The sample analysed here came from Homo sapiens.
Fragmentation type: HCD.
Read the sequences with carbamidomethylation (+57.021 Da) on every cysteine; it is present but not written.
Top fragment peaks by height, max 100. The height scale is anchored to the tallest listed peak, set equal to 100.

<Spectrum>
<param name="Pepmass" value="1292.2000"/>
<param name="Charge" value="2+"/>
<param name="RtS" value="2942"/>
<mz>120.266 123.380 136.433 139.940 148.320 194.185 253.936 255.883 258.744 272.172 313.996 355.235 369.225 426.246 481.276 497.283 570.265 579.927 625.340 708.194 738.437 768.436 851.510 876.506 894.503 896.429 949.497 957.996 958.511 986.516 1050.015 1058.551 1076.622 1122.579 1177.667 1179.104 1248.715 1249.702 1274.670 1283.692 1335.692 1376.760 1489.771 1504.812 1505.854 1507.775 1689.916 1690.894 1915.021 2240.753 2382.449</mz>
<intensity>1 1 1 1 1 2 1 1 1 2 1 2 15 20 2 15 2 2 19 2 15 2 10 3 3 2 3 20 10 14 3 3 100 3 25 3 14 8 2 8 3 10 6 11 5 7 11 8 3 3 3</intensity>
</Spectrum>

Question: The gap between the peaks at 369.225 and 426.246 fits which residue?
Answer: Between the peaks lies a gap of 57.021, matching glycine (G), for which the residue mass is 57.021.

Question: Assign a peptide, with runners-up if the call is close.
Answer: LLLGAGSGPGAGQQQATPGALLQAGPPR (prob. 0.99)

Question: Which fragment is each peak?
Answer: 272.172 [y2]; 369.225 [y3]; 426.246 [y4]; 497.283 [y5]; 625.340 [y6]; 738.437 [y7]; 851.510 [y8]; 1076.622 [y11]; 1177.667 [y12]; 1248.715 [y13]; 1376.760 [y14]; 1504.812 [y15]; 1689.916 [y17]; 1915.021 [y20]; 957.996 [y20++]; 986.516 [y21++]; 1058.551 [y23++]; 1122.579 [y25++]; 1179.104 [y26++]; 894.503 [b11]; 1335.692 [b15]; 1507.775 [b17]; 949.497 [y20-NH3++]; 1050.015 [y23-NH3++]; 876.506 [b11-H2O]; 1489.771 [b17-H2O]; 1283.692 [parent-NH3++]; 355.235 [int(LLQ)]